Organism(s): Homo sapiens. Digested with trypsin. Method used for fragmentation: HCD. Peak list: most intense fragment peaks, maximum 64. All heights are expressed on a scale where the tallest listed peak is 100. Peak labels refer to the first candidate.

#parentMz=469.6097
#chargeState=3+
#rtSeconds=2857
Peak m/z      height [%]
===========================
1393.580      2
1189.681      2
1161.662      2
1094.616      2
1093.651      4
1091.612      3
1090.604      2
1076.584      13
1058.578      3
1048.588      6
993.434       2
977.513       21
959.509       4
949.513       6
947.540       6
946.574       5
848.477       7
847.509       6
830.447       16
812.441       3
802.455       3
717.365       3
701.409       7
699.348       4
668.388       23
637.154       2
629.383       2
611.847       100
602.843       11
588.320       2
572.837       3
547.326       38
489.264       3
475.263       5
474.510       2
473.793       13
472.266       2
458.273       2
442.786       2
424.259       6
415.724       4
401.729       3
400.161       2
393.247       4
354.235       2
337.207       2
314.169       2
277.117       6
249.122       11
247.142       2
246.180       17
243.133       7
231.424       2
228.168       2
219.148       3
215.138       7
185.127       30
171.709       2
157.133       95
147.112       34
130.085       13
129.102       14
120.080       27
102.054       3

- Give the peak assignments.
  147.11: y1 +K
246.18: y2 +V
393.25: y3 +F
847.51: y7
424.26: y7²⁺
946.57: y8 +V
473.79: y8²⁺
1093.65: y9 +F
547.33: y9²⁺
611.85: y10²⁺ +E
668.39: y11²⁺ +L
185.13: b2 +AL
314.17: b3 +E
129.10: y1-H2O
130.09: y1-NH3
228.17: y2-H2O
602.84: y10-H2O²⁺
157.13: a2
215.14: internal LE-CO
219.15: internal FV-CO
243.13: internal LE
247.14: internal FV
249.12: internal EF-CO
277.12: internal EF
489.26: internal LEFV
102.05: E immonium
120.08: F immonium

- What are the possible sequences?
  * ALEFVARNLFVK | 0.99